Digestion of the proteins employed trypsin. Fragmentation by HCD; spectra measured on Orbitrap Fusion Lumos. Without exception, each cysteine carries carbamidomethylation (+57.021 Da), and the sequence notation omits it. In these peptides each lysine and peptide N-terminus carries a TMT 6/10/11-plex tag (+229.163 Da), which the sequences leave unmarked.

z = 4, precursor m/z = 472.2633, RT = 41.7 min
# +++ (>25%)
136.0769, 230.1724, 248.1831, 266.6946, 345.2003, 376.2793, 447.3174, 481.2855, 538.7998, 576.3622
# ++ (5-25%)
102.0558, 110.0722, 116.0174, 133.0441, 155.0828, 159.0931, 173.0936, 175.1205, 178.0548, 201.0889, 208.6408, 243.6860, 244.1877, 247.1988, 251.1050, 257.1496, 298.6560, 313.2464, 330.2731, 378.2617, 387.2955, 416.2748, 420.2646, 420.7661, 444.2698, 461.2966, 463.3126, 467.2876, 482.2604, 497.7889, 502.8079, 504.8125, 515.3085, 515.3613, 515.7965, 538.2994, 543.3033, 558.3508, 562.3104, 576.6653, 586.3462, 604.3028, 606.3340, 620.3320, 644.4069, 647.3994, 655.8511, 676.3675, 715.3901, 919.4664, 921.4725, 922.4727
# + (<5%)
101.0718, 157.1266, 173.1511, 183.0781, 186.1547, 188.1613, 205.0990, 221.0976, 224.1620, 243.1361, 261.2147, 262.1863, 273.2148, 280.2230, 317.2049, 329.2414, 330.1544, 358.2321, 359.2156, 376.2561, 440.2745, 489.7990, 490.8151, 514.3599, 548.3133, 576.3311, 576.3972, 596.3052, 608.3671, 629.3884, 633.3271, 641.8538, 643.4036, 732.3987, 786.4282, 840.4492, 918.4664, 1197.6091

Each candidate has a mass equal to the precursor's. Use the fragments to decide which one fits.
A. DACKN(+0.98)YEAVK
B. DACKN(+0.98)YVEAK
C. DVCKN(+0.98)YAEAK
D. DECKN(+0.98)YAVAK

C, sequence DVCKN(+0.98)YAEAK. Matched b and y ion counts: 2 for A, 6 for B, 12 for C and 4 for D.

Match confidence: confident, 99%
Interpreted peaks: 102.0558 -> E immonium; 133.0441 -> C(cam) immonium; 136.0769 -> Y immonium; 224.1620 -> y2++; 230.1724 -> whole tag; 317.2049 -> a1+; 345.2003 -> b1+; 376.2793 -> y1+; 416.2748 -> a2+; 444.2698 -> b2+; 447.3174 -> y2+; 481.2855 -> b4++; 538.7998 -> b5++; 558.3508 -> y3-H2O+; 576.3622 -> y3+; 604.3028 -> b3+; 620.3320 -> b6++; 629.3884 -> y4-H2O+; 633.3271 -> int(CKN(+0.98)); 647.3994 -> y4+; 655.8511 -> b7++; 732.3987 -> int(VCKN(+0.98))